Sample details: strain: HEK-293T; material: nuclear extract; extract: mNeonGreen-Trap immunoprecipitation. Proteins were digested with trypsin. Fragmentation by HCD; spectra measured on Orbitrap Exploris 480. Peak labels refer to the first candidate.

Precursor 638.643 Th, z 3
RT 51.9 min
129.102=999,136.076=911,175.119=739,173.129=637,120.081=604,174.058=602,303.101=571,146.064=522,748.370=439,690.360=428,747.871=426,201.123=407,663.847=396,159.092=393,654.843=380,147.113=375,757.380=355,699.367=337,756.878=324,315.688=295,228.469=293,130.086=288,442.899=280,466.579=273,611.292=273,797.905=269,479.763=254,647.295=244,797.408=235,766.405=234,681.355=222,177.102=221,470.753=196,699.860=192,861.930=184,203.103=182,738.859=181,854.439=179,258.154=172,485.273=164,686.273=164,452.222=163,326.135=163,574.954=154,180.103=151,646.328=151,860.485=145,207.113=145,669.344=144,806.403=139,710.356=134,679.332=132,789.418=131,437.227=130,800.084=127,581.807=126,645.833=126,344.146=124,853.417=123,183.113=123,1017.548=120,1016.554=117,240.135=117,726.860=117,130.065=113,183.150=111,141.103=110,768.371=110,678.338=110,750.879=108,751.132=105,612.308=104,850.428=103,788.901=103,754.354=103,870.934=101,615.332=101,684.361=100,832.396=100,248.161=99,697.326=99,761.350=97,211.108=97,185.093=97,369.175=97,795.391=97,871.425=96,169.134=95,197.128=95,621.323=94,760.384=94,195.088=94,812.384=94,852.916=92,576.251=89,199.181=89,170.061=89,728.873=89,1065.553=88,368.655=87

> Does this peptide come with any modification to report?
Yes, report acetylation on the N-terminus.

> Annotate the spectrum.
* 146.064 = a1
* 174.058 = b1
* 175.119 = y1
* 303.101 = b2
* 315.688 = y5++
* 326.135 = int. EVD-H2O
* 344.146 = int. EVD
* 369.175 = int. PGVD
* 470.753 = y8-H2O++
* 479.763 = y8++
* 654.843 = y12-H2O++
* 663.847 = y12++
* 690.360 = y13-H2O++
* 699.367 = y13++
* 747.871 = y14-H2O++
* 748.370 = y14-NH3++
* 756.878 = y14++
* 757.380 = y14++ isotope
* 797.408 = y15-H2O++
* 797.905 = y15-NH3++
* 861.930 = y16-H2O++
* 870.934 = y16++

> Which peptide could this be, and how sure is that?
[Acetyl]-MEVDAPGVDGRDGLRER (firm, 99%)

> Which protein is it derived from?
Sarcoplasmic/endoplasmic reticulum calcium ATPase regulator ARLN (ARLN, Q8WVX3), residues 1 to 17.